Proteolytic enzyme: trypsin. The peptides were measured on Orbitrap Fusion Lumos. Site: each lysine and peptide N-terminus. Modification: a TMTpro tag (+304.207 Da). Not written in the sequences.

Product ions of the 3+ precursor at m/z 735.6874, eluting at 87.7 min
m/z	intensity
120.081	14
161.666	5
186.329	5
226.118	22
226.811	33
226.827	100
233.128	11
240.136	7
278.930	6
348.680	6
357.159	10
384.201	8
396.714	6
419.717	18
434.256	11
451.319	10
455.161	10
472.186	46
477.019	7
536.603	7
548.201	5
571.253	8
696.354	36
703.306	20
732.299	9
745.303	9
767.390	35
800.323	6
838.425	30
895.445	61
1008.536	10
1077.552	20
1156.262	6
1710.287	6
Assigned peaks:
- 120.081: immonium F
- 357.159: PQM internal
- 434.256: b1
- 472.186: PQMD internal
- 571.253: PQMDV internal
- 696.354: b3
- 703.306: y6
- 732.299: PYPQMD internal
- 767.390: b4
- 838.425: b5
- 895.445: b6
- 1008.536: b7
- 1077.552: b8-H2O
Proposed peptides:
1. EFDAAGISFPYPQMDVN: 90%
Formula: C94[13C]7H146N20[15N]2O31S
Calculated mass: 2204.0421 Da
Error: -0.8 ppm
Bond coverage: 7 of 16
Precursor neutral mass: 2204.040 Da